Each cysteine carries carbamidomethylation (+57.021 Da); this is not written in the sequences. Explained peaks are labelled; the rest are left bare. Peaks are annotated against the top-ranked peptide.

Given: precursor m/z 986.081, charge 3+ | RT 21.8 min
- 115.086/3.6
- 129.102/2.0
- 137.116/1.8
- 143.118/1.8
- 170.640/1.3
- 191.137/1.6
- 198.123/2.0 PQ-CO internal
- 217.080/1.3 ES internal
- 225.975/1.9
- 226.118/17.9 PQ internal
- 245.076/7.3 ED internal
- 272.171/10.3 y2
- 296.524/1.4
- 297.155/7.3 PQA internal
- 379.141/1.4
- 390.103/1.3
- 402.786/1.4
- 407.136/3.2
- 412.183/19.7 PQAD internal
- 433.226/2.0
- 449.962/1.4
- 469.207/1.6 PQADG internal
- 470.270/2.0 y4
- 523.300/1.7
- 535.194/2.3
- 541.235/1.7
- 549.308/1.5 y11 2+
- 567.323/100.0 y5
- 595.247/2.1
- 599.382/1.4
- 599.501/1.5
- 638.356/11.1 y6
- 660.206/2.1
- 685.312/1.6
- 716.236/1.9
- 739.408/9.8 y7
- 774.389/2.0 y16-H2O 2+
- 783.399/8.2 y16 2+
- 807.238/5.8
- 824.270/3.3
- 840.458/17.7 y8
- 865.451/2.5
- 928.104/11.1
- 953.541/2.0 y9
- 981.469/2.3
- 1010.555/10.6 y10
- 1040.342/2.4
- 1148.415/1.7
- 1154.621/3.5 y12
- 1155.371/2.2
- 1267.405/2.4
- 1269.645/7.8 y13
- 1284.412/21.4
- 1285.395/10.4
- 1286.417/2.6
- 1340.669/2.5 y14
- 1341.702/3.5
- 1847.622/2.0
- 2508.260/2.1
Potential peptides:
- [+43.0058]-M[+15.9949]CYQCESEDEPQADGSGLTTAPPTPR 0.90
Modifications: carbamylation on the N-terminus and oxidation on M1
Elemental formula: C118H182N34O49S3
Calculated monoisotopic mass: 2955.1957 Da
Share of listed intensity explained: 68%

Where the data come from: The sample was taken from Homo sapiens. Experimental condition: material: primary proximal tubular epithelial cells; method: SILAC spike-in (heavy reference), Q Exactive. Fragmentation: HCD.